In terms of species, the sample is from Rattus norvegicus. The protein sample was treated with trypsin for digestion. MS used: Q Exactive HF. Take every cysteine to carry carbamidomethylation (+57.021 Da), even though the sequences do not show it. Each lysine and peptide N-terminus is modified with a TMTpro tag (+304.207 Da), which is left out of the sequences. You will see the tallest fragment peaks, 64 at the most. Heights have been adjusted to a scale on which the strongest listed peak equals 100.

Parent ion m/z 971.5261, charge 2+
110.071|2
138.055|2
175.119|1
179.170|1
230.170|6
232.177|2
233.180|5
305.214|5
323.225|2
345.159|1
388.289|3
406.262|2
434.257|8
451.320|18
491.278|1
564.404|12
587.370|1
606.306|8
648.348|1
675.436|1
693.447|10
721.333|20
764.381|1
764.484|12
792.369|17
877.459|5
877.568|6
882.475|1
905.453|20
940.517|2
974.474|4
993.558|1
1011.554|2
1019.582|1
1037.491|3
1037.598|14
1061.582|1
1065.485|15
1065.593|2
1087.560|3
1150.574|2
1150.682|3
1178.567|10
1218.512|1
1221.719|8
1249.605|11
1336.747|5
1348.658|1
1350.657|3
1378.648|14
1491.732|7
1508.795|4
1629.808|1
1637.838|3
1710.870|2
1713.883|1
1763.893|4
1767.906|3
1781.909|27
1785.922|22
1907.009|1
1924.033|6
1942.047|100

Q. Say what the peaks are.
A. 305.214 is cleaved tag, 345.159 is int. AIC, 406.262 is a1, 434.257 is b1, 451.320 is y1, 491.278 is b2, 564.404 is y2, 606.306 is b3, 675.436 is y3-H2O, 693.447 is y3, 721.333 is b4, 764.484 is y4, 792.369 is b5, 877.459 is a6, 877.568 is y5, 905.453 is b6, 1019.582 is y6-H2O, 1037.491 is a7, 1037.598 is y6, 1065.485 is b7, 1150.574 is a8, 1150.682 is y7, 1178.567 is b8, 1221.719 is y8, 1249.605 is b9, 1336.747 is y9, 1350.657 is a10, 1378.648 is b10, 1491.732 is b11, 1508.795 is y11, 1942.047 is prec

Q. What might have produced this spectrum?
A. EGDDAICLAELK (prob. 0.99)

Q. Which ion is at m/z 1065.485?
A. m/z 1065.485 represents b7, namely the first 7 residues (EGDDAIC), charge 1+.